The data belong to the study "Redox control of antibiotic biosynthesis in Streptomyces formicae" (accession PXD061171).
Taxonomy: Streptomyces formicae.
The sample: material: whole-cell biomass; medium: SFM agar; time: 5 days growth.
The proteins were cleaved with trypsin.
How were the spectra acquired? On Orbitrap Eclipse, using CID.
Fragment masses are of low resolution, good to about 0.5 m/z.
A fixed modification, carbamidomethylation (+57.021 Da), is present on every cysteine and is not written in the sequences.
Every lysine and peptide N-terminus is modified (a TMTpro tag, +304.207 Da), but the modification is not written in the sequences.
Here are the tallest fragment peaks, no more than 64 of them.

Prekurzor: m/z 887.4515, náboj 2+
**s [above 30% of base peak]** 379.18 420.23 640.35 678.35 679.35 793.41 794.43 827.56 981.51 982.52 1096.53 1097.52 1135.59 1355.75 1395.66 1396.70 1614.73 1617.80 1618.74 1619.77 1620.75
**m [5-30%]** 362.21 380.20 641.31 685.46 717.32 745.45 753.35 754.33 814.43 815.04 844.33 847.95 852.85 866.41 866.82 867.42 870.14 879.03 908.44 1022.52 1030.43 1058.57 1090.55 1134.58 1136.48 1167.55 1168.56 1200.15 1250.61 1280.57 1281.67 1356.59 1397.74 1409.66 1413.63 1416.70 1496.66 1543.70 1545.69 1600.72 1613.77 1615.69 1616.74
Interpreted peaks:
379.18	y3
678.35	y6
793.41	y7
908.44	y8
1134.58	y10
640.35	b3
753.35	b4
866.41	b5
981.51	b6
1096.53	b7
1167.55	b8
1280.57	b9
1395.66	b10
380.20	y3 iso1
641.31	b3 iso1
What it could be: {"GYDLLDDAIDFGR": "very high, 99%"}
Chemical formula: C73[13C]7H121N17[15N]2O26
Calculated mass: 1772.8906 Da
Precursor mass error: -1.2 ppm
Explained intensity: 27%
Protein match: Alkanesulfonate monooxygenase (KY5_1431, A0A291Q419)
Residues: 334-346
Protein's organism: Streptomyces formicae
Neutral mass: 1772.888 Da
Stretches of unproven order: G1-D3, F11-R13